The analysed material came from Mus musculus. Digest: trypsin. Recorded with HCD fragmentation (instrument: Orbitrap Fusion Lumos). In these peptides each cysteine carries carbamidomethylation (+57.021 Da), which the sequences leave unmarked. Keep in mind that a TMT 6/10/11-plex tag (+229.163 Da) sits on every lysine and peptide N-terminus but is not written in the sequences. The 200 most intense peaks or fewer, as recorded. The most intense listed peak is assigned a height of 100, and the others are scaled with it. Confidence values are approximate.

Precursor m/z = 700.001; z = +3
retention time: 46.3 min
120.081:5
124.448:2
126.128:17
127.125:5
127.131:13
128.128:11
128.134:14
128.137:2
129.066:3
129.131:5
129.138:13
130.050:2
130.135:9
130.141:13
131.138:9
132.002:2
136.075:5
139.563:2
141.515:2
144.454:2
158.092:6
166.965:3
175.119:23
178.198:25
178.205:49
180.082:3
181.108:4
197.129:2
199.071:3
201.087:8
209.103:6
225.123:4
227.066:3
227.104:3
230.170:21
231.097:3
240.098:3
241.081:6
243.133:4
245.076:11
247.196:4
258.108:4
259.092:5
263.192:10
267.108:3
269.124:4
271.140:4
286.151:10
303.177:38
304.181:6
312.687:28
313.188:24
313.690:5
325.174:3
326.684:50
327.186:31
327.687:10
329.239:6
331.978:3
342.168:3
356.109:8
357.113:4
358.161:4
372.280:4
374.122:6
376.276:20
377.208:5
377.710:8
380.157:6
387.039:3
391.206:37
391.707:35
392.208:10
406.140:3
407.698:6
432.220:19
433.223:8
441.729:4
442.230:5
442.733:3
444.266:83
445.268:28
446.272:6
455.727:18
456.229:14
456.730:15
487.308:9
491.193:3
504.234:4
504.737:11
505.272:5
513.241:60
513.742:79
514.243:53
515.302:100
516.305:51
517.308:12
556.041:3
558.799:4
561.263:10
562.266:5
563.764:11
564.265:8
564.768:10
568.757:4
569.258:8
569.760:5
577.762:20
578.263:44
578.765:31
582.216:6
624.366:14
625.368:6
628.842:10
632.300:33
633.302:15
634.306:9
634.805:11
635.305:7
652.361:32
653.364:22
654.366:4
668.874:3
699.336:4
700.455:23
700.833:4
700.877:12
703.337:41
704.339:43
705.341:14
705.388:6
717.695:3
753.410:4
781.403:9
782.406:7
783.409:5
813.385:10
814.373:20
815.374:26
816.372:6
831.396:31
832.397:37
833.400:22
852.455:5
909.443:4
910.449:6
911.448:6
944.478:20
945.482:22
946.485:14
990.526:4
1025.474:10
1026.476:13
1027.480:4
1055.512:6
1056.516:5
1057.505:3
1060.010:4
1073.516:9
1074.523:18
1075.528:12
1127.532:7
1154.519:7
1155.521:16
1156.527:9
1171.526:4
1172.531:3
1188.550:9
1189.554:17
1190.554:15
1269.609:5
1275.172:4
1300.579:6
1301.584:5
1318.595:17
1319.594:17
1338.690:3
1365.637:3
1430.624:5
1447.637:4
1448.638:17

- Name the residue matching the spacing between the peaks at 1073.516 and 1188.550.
  The separation is 115.034, consistent with aspartate (D) at residue mass 115.027.

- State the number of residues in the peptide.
  It has 16 residues.

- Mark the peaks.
  175.119 -> y_1, 303.177 -> y_2, 432.220 -> y_3, 561.263 -> y_4, 632.300 -> y_5, 703.337 -> y_6, 831.396 -> y_7, 944.478 -> y_8, 1073.516 -> y_9, 1188.550 -> y_10, 329.239 -> b_1, 444.266 -> b_2, 515.302 -> b_3, 652.361 -> b_4, 326.684 -> b_4²⁺, 781.403 -> b_5, 391.206 -> b_5²⁺, 910.449 -> b_6, 455.727 -> b_6²⁺, 1025.474 -> b_7, 513.241 -> b_7²⁺, 1154.519 -> b_8, 577.762 -> b_8²⁺, 158.092 -> y_1-NH3, 286.151 -> y_2-NH3, 813.385 -> y_7-H2O, 814.373 -> y_7-NH3, 1055.512 -> y_9-H2O, 1171.526 -> y_10-NH3, 504.234 -> b_7-H2O²⁺, 568.757 -> b_8-H2O²⁺, 487.308 -> a_3, 624.366 -> a_4, 753.410 -> a_5, 181.108 -> int(AH-CO), 201.087 -> int(AE), 209.103 -> int(AH), 225.123 -> int(EL-H2O), 227.066 -> int(ED-H2O), 231.097 -> int(EE-CO), 240.098 -> int(EQ-H2O), 241.081 -> int(EE-H2O), 243.133 -> int(EL), 245.076 -> int(ED), 258.108 -> int(EQ), 259.092 -> int(EE), 267.108 -> int(HE), 271.140 -> int(QAA), 313.188 -> int(LQA), 356.109 -> int(EED-H2O), 358.161 -> int(DEL), 374.122 -> int(EED), 442.230 -> int(ELQA), 230.170 -> whole tag, 126.128 -> tag reporter, 127.125 -> tag reporter, 127.131 -> tag reporter, 128.128 -> tag reporter, 128.134 -> tag reporter, 128.137 -> tag reporter, 129.131 -> tag reporter, 129.138 -> tag reporter, 130.135 -> tag reporter, 130.141 -> tag reporter, 131.138 -> tag reporter, 304.181 -> y_2 iso1, 327.186 -> b_4²⁺ iso1, 327.687 -> b_4²⁺ iso2, 357.113 -> int(EED-H2O) iso1, 391.707 -> b_5²⁺ iso1, 392.208 -> b_5²⁺ iso2, 433.223 -> y_3 iso1, 445.268 -> b_2 iso1, 446.272 -> b_2 iso2, 456.229 -> b_6²⁺ iso1, 456.730 -> b_6²⁺ iso2, 516.305 -> b_3 iso1, 517.308 -> b_3 iso2, 562.266 -> y_4 iso1, 625.368 -> a_4 iso1, 633.302 -> y_5 iso1, 634.306 -> y_5 iso2, 635.305 -> y_5 iso3, 653.364 -> b_4 iso1, 654.366 -> b_4 iso2, 782.406 -> b_5 iso1, 783.409 -> b_5 iso2, 911.448 -> b_6 iso1, 945.482 -> y_8 iso1, 946.485 -> y_8 iso2, 1026.476 -> b_7 iso1, 1027.480 -> b_7 iso2, 1056.516 -> y_9-H2O iso1, 1172.531 -> y_10-NH3 iso1

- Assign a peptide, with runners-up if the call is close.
  VDAHEEDELQAAEEQR
Est. probability: 99%

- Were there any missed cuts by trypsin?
  No.

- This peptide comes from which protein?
  Coiled-coil domain-containing protein 93 (Ccdc93, Q7TQK5), residues 237 to 252.

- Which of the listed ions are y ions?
  y1, y2, y3, y4, y5, y6, y7, y8, y9 and y10.